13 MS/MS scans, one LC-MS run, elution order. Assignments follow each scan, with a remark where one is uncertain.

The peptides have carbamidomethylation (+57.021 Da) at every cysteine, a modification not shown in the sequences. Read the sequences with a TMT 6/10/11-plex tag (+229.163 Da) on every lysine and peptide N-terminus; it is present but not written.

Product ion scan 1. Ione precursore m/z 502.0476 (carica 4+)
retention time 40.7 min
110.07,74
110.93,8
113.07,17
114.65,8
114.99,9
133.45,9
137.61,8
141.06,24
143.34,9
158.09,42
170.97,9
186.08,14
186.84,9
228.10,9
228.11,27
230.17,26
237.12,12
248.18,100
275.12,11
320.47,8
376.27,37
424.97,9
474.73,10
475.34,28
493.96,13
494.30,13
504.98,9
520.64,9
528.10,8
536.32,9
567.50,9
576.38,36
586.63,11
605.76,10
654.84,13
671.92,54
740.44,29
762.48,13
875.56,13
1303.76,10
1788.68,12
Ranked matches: unassigned

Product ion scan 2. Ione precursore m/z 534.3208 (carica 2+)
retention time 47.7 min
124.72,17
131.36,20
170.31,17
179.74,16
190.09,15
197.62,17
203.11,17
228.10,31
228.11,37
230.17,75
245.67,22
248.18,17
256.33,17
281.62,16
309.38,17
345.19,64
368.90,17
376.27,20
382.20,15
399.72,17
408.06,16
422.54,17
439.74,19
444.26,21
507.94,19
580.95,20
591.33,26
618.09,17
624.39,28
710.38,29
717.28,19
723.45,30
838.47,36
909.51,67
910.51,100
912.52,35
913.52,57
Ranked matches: unknown

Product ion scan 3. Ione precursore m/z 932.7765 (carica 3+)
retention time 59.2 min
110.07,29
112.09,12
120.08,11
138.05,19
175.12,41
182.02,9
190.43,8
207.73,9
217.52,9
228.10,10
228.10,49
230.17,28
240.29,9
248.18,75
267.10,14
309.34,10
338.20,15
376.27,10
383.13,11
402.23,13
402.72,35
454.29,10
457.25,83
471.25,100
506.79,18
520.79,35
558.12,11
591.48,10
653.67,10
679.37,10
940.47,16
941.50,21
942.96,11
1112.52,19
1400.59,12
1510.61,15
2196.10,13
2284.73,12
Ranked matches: no reliable match

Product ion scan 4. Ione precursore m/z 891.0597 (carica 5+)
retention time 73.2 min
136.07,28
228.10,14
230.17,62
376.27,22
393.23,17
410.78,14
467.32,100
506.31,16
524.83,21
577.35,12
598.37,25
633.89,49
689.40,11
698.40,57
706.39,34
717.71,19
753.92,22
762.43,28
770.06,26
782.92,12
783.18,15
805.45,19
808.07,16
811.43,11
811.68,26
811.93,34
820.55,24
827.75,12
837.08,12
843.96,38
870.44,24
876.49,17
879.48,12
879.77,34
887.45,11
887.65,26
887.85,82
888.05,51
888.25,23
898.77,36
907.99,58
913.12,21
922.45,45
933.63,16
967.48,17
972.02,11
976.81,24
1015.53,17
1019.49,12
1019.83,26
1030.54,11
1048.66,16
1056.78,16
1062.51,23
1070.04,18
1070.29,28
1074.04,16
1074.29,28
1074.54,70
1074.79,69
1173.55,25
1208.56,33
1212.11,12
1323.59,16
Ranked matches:
#1 LYM(+15.99)YITSRPDRTASETQWLQLEQEAVRALTVMLHR - possible
Ions assigned: 887.85 = precursor-NH3^5 iso1, 698.40 = y12++, 888.05 = precursor-NH3^5 iso2, 633.89 = y11++, 762.43 = y13++, 136.07 = imm Y, 887.65 = precursor-NH3^5, 598.37 = y10++, 1062.51 = b24+++, 888.25 = precursor-NH3^5 iso3, 753.92 = y13-NH3++, 1015.53 = b15++, 506.31 = b2, 689.40 = y12-H2O++, 887.45 = precursor-H2O^5, 1030.54 = b6

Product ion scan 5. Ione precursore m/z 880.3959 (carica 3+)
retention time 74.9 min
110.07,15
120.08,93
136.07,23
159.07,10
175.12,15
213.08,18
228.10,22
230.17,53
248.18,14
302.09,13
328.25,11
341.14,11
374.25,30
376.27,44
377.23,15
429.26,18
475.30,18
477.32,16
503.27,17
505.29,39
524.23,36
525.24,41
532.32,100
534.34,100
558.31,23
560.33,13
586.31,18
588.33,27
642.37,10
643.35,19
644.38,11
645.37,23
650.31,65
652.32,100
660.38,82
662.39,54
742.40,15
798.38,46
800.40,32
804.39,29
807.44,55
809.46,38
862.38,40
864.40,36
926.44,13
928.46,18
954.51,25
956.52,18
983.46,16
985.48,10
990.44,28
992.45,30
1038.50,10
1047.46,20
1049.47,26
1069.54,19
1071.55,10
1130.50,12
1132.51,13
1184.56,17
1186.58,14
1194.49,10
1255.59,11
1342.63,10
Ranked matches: unidentified

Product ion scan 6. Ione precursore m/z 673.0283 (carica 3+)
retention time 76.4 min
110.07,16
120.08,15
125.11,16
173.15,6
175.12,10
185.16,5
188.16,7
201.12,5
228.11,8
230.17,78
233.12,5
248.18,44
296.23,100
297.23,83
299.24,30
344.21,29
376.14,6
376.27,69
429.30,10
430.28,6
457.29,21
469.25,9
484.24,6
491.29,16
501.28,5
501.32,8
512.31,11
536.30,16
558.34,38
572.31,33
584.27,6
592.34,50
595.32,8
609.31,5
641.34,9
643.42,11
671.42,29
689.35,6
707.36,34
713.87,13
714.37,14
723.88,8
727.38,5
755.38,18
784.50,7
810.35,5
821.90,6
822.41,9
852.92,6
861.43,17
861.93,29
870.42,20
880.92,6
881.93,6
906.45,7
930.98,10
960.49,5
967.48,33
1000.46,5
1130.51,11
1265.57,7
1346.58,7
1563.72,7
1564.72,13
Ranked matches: no reliable match

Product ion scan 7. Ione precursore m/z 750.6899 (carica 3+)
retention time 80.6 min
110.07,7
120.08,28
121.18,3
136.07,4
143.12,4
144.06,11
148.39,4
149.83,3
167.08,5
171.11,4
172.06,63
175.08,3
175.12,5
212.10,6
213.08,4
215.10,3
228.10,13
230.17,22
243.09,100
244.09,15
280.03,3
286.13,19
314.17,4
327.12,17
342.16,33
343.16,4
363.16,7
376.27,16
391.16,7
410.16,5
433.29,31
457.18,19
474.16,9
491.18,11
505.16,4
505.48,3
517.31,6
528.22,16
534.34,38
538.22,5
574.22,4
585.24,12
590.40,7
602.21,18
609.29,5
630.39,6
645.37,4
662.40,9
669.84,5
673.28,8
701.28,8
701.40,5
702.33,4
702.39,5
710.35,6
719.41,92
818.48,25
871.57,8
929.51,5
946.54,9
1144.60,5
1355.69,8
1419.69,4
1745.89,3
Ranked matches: unknown

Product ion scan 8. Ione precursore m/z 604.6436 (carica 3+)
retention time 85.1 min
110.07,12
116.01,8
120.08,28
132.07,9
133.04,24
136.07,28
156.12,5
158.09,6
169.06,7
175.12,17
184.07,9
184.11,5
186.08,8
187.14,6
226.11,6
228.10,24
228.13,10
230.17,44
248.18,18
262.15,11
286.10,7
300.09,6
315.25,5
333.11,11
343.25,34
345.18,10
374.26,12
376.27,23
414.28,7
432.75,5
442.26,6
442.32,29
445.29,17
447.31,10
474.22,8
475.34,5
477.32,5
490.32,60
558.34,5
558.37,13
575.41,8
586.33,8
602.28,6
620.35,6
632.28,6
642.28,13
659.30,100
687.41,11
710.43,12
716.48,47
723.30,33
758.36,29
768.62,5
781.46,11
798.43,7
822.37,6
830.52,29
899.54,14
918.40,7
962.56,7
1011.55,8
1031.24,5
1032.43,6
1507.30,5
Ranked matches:
#1 LFLLNCVGQEM(+15.99)SR - probable
Ions assigned: 659.30 = y6-CH4SO, 490.32 = b2, 716.48 = b4, 230.17 = whole tag, 343.25 = b1, 723.30 = y6, 758.36 = y7-CH4SO, 830.52 = b5, 120.08 = imm F, 133.04 = imm C(cam), 175.12 = y1, 262.15 = y2, 345.18 = y3-CH4SO, 474.22 = y4-CH4SO, 575.41 = a3, 918.40 = y8-CH4SO, 822.37 = y7, 158.09 = y1-NH3, 602.28 = y5-CH4SO, 1032.43 = y9-CH4SO, 315.25 = a1

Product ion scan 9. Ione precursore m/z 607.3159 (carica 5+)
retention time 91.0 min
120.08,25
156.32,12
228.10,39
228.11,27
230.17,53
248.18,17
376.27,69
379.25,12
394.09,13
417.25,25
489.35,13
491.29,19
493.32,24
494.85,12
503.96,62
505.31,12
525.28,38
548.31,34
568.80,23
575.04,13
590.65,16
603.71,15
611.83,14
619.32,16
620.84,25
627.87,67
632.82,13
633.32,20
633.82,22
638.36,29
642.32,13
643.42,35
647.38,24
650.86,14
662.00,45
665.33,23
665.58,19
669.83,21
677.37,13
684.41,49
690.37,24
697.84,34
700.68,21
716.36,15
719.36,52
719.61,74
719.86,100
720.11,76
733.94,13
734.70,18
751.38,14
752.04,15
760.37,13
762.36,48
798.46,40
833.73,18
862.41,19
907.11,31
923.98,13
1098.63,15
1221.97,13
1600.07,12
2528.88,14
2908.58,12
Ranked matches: unassigned

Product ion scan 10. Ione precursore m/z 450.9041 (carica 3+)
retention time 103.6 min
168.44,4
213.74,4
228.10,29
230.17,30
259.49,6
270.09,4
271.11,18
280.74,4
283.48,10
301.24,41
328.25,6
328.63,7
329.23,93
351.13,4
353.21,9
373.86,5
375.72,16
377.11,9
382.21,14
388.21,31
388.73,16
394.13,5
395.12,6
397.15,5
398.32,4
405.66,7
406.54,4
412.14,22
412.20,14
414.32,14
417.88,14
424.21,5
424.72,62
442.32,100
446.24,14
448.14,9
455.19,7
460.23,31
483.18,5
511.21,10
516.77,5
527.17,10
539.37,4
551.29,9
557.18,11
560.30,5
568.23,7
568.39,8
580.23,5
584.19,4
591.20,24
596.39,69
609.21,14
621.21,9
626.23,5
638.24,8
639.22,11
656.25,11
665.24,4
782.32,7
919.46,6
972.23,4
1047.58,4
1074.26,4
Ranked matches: unidentified

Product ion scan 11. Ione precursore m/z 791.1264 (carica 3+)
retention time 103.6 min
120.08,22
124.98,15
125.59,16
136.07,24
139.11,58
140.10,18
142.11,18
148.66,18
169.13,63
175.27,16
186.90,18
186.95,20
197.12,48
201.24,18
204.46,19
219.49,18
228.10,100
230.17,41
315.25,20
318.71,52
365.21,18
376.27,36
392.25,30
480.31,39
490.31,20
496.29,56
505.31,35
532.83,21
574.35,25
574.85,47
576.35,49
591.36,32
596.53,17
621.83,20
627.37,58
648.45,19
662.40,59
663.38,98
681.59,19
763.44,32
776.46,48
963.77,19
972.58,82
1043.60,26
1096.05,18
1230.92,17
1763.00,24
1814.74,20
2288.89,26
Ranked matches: no reliable match

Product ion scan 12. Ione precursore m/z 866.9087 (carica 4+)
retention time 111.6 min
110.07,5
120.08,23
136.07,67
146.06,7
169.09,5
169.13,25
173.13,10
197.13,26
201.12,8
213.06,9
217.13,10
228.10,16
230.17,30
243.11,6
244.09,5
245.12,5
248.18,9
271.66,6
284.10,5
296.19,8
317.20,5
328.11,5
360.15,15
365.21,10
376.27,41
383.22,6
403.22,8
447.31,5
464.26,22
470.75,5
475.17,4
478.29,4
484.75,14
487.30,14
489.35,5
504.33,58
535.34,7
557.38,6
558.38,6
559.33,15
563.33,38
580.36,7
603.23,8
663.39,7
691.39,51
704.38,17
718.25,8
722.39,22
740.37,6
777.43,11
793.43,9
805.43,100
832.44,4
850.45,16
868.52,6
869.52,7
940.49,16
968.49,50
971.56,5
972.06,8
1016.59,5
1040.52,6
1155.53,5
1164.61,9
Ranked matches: no confident match

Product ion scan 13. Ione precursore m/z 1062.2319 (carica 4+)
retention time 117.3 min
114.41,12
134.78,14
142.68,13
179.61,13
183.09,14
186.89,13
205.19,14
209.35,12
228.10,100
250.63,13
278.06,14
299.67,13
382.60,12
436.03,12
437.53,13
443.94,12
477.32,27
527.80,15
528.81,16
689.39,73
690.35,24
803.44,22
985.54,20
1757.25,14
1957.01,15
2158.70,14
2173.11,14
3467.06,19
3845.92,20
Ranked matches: none found

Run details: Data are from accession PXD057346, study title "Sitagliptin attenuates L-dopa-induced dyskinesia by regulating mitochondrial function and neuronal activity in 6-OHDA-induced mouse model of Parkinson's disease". Sample organism: Mus musculus. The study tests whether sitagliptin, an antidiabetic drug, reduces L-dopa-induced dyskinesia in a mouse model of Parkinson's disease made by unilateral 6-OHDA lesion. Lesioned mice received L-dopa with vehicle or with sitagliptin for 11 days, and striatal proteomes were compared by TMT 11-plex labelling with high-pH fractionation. Sample details: run type: fraction series; material: striatum; mixed conditions: vehicle + L-dopa and sitagliptin + L-dopa; fraction: fraction 03. Cleaved with trypsin. The measurements used Orbitrap Exploris 240 as the mass spectrometer and HCD for fragmentation.